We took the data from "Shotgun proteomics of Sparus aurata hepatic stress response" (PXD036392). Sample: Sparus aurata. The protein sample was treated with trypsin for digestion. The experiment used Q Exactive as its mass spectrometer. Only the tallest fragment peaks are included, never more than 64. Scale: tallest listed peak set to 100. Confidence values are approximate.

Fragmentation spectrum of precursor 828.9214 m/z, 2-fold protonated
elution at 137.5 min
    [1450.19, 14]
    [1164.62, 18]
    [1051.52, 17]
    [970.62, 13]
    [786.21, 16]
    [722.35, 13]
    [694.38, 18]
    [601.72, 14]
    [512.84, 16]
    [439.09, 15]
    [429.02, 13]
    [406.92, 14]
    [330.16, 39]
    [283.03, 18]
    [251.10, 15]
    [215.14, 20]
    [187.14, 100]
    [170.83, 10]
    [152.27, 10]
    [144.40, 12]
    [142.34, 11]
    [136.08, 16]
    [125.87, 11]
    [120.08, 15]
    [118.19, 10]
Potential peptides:
* TIDYLEEVAIEYAK	highly likely
Chemical formula: C76H117N15O26 | Theoretical neutral mass: 1655.8294 Da | Error: -0.7 ppm | Explained intensity: 49% | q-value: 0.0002 | Source protein: Trifunctional enzyme subunit alpha, mitochondrial (HADHA, A0A671Z208) | Species: Sparus aurata | Order not fixed by the main ion series: T1-I2, E6-V8, A9-K14
Fragment ions: 187.14 -> a2; 330.16 -> b3; 215.14 -> b2; 1164.62 -> y10; 694.38 -> y6; 1051.52 -> y9; 136.08 -> imm Y